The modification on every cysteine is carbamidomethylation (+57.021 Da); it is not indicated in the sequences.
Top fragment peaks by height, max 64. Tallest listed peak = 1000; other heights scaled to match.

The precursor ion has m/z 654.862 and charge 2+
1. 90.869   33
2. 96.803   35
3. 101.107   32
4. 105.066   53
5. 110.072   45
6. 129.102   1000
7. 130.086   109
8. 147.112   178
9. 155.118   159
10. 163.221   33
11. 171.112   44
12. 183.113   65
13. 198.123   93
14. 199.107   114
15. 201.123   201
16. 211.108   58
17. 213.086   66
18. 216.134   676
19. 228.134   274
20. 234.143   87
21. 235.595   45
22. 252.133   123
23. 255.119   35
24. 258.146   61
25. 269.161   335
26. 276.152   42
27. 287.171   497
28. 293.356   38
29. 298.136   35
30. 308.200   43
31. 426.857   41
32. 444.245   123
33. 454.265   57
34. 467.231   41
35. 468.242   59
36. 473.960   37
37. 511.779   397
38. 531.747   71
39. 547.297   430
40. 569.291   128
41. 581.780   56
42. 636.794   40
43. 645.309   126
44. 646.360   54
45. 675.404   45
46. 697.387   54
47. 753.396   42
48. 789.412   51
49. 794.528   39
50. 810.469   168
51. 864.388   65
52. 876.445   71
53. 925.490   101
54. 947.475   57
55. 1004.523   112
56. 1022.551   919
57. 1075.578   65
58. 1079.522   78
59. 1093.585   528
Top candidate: SKAPDLKTSFSK
Chance of being right: 99%
Lower-ranked matches: none
Mods: none
Molecular formula: C58H97N15O19
Neutral mass: 1307.709 Da
Residues the ladder does not order: S1-K2, S9-F10
Fragment assignments:
101.107: K immonium
129.102: y1-H2O
130.086: y1-NH3
147.112: y1
198.123: b2-H2O
199.107: b2-NH3
213.086: int(PD)
216.134: b2
234.143: y2
269.161: b3-H2O
287.171: b3
454.265: int(PDLK)
468.242: y4
511.779: y9 2+
547.297: y10 2+
569.291: y5
697.387: y6
810.469: y7
925.490: y8
1022.551: y9
1075.578: b10
1093.585: y10

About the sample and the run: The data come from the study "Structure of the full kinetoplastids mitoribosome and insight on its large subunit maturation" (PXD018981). Species listed for the study: Leishmania tarentolae and Trypanosoma cruzi cruzi. Proteolysis was carried out with trypsin. The spectra were recorded on Q Exactive.